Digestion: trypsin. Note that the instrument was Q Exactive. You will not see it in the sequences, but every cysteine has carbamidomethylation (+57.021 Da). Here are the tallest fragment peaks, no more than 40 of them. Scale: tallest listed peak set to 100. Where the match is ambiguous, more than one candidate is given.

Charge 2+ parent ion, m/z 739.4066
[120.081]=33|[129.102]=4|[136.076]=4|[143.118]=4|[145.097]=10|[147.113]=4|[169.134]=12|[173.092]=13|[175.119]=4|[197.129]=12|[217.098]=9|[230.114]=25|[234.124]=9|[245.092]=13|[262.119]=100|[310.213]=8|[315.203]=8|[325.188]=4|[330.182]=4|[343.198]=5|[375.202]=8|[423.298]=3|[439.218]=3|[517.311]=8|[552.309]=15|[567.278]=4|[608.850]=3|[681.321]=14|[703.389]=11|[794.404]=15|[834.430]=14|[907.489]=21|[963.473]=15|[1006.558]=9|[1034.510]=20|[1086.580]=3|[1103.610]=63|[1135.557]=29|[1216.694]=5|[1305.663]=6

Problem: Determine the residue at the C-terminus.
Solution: K, lysine.

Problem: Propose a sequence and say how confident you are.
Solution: FNLPVLINQYEK
Match confidence: 99%
Alternative assignments: none close

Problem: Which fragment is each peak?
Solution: y1 147.113 | y3 439.218 | y4 567.278 | y5 681.321 | y6 794.404 | y7 907.489 | y8 1006.558 | y9 1103.610 | y9^2 552.309 | y10 1216.694 | y10^2 608.850 | b2 262.119 | b3 375.202 | y1-H2O 129.102 | y9-NH3 1086.580 | b2-NH3 245.092 | a2 234.124 | internal PV-CO 169.134 | internal PV 197.129 | internal LPV 310.213 | internal NLP 325.188 | internal LPVL 423.298 | F immonium 120.081 | Y immonium 136.076